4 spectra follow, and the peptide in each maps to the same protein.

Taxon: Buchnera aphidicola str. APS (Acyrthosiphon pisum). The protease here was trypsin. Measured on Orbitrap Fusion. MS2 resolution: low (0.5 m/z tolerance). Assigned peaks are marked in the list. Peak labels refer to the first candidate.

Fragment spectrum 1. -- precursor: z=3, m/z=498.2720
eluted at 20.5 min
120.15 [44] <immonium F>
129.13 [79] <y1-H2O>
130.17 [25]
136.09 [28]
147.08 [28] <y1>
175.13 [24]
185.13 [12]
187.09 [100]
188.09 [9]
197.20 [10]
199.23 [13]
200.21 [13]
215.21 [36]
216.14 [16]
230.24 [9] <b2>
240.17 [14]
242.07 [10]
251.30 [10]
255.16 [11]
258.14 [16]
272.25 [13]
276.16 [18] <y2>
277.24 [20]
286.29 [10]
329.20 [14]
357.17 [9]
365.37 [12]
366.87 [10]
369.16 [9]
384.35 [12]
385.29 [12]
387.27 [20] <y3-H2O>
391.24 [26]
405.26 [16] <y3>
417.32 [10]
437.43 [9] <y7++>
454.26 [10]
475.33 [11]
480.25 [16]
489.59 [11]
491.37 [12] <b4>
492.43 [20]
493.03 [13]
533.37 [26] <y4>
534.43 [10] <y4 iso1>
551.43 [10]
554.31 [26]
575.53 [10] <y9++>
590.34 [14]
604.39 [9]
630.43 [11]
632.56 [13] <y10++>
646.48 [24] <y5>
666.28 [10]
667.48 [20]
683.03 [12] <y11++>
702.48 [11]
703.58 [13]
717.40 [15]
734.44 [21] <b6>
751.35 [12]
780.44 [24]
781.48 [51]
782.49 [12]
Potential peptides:
  KTNFENIIKEEK - 99%

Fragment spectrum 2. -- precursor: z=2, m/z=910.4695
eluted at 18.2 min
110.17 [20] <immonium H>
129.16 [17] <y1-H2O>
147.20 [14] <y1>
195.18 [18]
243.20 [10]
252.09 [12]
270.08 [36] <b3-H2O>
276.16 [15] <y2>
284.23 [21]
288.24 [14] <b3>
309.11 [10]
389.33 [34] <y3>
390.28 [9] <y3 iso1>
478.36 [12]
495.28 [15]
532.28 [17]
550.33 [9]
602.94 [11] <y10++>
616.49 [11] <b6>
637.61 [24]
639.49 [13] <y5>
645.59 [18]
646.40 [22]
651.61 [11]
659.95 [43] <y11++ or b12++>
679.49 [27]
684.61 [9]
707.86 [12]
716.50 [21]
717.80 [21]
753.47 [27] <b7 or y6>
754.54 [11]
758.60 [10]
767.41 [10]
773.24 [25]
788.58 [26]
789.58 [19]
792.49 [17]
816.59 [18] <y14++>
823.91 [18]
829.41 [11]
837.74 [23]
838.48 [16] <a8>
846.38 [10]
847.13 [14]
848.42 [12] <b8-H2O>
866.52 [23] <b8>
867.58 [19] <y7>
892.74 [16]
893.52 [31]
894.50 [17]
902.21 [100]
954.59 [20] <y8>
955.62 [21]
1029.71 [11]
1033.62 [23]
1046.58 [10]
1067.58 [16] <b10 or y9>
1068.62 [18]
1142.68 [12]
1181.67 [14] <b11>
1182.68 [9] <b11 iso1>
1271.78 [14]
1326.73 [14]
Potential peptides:
  STVVDNHLSNNHIIEK - 99%

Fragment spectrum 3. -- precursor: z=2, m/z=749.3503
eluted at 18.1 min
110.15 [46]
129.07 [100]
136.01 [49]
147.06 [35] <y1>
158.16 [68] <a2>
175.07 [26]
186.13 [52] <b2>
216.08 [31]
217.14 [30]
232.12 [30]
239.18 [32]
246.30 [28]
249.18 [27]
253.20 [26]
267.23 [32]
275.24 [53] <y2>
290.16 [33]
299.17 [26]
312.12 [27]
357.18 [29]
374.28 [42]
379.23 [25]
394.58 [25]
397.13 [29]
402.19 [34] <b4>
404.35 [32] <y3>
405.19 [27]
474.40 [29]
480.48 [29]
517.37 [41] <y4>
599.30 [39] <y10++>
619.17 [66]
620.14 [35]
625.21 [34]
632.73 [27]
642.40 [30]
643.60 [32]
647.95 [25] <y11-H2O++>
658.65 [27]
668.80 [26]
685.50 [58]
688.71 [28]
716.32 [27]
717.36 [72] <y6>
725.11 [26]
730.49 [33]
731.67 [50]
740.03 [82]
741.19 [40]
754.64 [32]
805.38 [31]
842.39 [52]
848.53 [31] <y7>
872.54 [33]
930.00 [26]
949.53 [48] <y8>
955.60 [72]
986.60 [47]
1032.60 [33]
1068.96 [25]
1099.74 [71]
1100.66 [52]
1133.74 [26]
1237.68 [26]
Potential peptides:
  NADTM[+15.9949]TMAEIEKK - 99%

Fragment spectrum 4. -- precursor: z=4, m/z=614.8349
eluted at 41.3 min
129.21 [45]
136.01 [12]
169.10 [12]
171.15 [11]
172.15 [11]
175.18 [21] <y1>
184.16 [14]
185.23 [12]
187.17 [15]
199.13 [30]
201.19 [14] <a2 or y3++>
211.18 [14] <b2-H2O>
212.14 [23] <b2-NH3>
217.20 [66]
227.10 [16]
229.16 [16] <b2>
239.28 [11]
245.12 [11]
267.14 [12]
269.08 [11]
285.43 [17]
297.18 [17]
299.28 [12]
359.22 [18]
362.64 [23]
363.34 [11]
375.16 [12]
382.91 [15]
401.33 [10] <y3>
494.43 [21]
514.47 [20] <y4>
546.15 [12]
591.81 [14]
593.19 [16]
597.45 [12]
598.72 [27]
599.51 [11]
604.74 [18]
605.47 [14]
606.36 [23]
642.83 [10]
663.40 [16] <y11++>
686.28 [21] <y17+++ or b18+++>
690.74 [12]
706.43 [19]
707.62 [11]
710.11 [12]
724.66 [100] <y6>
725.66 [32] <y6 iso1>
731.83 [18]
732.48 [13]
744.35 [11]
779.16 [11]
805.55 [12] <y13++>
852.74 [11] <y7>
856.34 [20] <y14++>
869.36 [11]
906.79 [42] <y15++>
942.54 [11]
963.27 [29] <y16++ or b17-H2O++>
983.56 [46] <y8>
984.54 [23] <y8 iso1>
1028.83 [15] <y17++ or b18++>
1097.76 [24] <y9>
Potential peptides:
  NNTAMLTTFHEVNMKPIILLR - 99%

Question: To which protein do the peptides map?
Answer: Dihydrolipoyllysine-residue succinyltransferase component of 2-oxoglutarate dehydrogenase complex (sucB, P57389).

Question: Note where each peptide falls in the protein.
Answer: STVVDNHLSNNHIIEK (80-95), KTNFENIIKEEK (153-164), NNTAMLTTFHEVNMKPIILLR (212-232), NADTMTMAEIEKK (301-313).

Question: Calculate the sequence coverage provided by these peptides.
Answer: They cover 62 of 420 residues (15%).